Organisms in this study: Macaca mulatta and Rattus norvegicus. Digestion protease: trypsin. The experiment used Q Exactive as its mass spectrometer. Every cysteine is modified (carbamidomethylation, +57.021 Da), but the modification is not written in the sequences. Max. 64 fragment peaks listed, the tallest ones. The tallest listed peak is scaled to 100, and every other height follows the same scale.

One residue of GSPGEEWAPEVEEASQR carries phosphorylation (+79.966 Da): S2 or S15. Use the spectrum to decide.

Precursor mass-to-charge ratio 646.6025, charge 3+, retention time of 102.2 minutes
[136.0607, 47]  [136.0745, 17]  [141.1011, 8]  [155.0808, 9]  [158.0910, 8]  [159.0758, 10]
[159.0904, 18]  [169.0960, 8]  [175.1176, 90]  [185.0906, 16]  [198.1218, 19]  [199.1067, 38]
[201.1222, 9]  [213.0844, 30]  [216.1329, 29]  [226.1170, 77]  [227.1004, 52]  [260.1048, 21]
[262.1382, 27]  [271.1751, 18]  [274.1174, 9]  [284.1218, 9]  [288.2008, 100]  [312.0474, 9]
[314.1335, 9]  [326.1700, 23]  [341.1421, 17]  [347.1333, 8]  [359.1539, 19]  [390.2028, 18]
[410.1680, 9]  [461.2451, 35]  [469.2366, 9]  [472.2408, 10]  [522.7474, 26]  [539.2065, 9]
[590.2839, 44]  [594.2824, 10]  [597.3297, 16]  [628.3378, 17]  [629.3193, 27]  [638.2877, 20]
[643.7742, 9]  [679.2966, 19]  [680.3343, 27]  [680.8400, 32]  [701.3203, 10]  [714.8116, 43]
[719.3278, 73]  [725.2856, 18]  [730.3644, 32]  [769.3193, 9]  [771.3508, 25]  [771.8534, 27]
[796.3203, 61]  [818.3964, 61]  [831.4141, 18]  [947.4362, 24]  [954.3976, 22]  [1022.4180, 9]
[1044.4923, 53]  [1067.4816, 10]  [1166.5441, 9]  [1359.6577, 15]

For y6 at 719.3278, y7 at 818.3964 and y9 at 1044.4923, S2 gives a match and placement on S15 gives none. Result: site S2, GS(+79.97)PGEEWAPEVEEASQR.

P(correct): 99%
Fragment ions: 158.0910 [y1-NH3] | 159.0904 [W immonium] | 175.1176 [y1] | 284.1218 [internal PGE] | 326.1700 [internal PEV] | 390.2028 [y3] | 410.1680 [b5-H3PO4] | 461.2451 [y4] | 522.7474 [y9++] | 539.2065 [b6-H3PO4] | 590.2839 [y5] | 701.3203 [y6-H2O] | 719.3278 [y6] | 725.2856 [b7-H3PO4] | 771.3508 [y13-H2O++] | 771.8534 [y13-H2O++ M+1] | 796.3203 [b8-H3PO4] | 818.3964 [y7] | 947.4362 [y8] | 1022.4180 [b10-H3PO4] | 1044.4923 [y9]